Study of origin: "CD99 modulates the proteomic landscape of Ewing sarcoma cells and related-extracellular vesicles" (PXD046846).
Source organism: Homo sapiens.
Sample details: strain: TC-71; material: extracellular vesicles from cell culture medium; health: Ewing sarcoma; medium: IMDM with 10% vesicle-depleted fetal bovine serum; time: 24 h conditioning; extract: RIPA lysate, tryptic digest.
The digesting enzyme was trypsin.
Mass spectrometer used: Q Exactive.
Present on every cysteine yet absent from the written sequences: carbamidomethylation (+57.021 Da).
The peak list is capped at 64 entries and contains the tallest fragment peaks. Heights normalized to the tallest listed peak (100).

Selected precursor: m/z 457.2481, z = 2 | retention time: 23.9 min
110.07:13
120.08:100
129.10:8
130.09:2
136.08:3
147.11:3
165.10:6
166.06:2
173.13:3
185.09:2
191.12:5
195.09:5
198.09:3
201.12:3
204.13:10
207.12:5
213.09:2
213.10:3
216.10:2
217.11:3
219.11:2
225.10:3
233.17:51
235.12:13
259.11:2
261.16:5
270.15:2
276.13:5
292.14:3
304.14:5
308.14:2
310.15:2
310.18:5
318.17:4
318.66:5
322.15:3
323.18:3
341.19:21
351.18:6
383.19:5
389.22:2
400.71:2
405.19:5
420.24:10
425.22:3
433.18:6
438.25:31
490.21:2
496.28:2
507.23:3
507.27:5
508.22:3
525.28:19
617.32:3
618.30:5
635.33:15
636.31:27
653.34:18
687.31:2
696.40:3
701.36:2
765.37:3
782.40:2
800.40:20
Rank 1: LFQSPHGK
Assignment confidence: confident
Modified residues: none; Chemical formula: C42H64N12O11; Theoretical neutral mass: 912.4818 Da; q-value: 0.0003; Source protein: Serotransferrin (TF, Q29443); Residues: 307-314; Species: Bos taurus; Order taken from the database: none
Fragment ions:
110.07:13 "immonium H"
120.08:100 "immonium F"
129.10:8 "y1-H2O"
130.09:2 "y1-NH3"
136.08:3 "unassigned"
147.11:3 "y1"
165.10:6 "unassigned"
166.06:2 "unassigned"
173.13:3 "unassigned"
185.09:2 "internal-SP"
191.12:5 "unassigned"
195.09:5 "internal-HG"
198.09:3 "internal-QS-H2O"
201.12:3 "unassigned"
204.13:10 "y2"
207.12:5 "internal-PH-CO"
213.09:2 "unassigned"
213.10:3 "unassigned"
216.10:2 "internal-QS"
217.11:3 "unassigned"
219.11:2 "unassigned"
225.10:3 "unassigned"
233.17:51 "a2"
235.12:13 "internal-PH"
259.11:2 "unassigned"
261.16:5 "b2"
270.15:2 "unassigned"
276.13:5 "internal-FQ"
292.14:3 "internal-PHG"
304.14:5 "internal-SPH-H2O"
308.14:2 "unassigned"
310.15:2 "unassigned"
310.18:5 "unassigned"
318.17:4 "y6-H2O²⁺"
318.66:5 "y6-NH3²⁺"
322.15:3 "internal-SPH"
323.18:3 "y3-H2O"
341.19:21 "y3"
351.18:6 "unassigned"
383.19:5 "unassigned"
389.22:2 "b3"
400.71:2 "y7²⁺"
405.19:5 "unassigned"
420.24:10 "y4-H2O"
425.22:3 "unassigned"
433.18:6 "unassigned"
438.25:31 "y4"
490.21:2 "unassigned"
496.28:2 "unassigned"
507.23:3 "unassigned"
507.27:5 "y5-H2O"
508.22:3 "unassigned"
525.28:19 "y5"
617.32:3 "unassigned"
618.30:5 "unassigned"
635.33:15 "y6-H2O"
636.31:27 "y6-NH3"
653.34:18 "y6"
687.31:2 "unassigned"
696.40:3 "unassigned"
701.36:2 "unassigned"
765.37:3 "unassigned"
782.40:2 "y7-H2O"
800.40:20 "y7"